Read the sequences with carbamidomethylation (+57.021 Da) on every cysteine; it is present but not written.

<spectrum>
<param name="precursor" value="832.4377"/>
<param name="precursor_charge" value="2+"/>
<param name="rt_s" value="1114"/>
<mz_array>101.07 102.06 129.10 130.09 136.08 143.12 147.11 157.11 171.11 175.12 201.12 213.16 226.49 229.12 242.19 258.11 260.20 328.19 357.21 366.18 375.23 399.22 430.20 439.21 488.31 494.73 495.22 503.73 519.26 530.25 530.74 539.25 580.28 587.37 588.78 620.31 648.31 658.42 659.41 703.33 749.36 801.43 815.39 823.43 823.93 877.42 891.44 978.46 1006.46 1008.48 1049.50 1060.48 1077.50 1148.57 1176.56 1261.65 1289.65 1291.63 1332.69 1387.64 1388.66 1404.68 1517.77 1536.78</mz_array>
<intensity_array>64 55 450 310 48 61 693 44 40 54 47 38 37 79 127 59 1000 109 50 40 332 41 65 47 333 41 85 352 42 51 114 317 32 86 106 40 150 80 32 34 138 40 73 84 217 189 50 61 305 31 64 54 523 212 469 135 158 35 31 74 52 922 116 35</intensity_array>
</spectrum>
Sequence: RFTNETQEAVLDLK
ID confidence: secure, 99%
Modifications: none; Elemental formula: C72H118N20O25; Precursor error: +1.9 ppm; Matched intensity: 94%; Cleavages seen: 10 of 13; Organism: Saccharomyces cerevisiae; Precursor neutral mass: 1662.861 Da; Order not shown by the fragments: R1-N4
Labelled peaks: y2 = 260.20; b12 = 1404.68; y1 = 147.11; b9 = 1077.50; b10 = 1176.56; y1-H2O = 129.10; b8++ = 503.73; y4 = 488.31; y3 = 375.23; b9++ = 539.25; y1-NH3 = 130.09; b8 = 1006.46; precursor-NH3++ = 823.93; a10 = 1148.57; b7 = 877.42; b11 = 1289.65; b5 = 648.31; b6 = 749.36; a11 = 1261.65; y2-H2O = 242.19; b13 = 1517.77; b9-NH3++ = 530.74; int(VLD) = 328.19; b10++ = 588.78; y5 = 587.37; b8-NH3++ = 495.22; precursor-H2O++ = 823.43; y6 = 658.42; int(LD) = 229.12; b12-NH3 = 1387.64; b7-H2O++ = 430.20; immonium Q = 101.07; a9 = 1049.50; int(AV-CO) = 143.12; a8 = 978.46; int(QE) = 258.11; immonium E = 102.06; b9-NH3 = 1060.48; b9-H2O++ = 530.25; y3-H2O = 357.21; int(LD-CO) = 201.12; b7++ = 439.21; b4 = 519.26; int(AVLD) = 399.22; b8-H2O++ = 494.73; int(AV) = 171.11; a5 = 620.31; int(VL) = 213.16; b10-NH3++ = 580.28

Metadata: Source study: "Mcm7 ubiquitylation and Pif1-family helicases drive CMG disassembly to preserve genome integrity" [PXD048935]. Derived from Saccharomyces cerevisiae. IgG bead immunoprecipitation from S-phase yeast extracts; SDS-PAGE on 4-12% Bis-Tris gels; each lane cut into 40 slices, trypsin digested (GeLC40); LC-MS/MS on Orbitrap Exploris 480; Scaffold analysis. Recorded for this sample: strain: W303 background; material: cell extract immunoprecipitate; time: mid S-phase; extract: IgG immunoprecipitation, gel lane cut into 40 slices. Enzyme used for proteolysis: trypsin. Instrument | Orbitrap Exploris 480.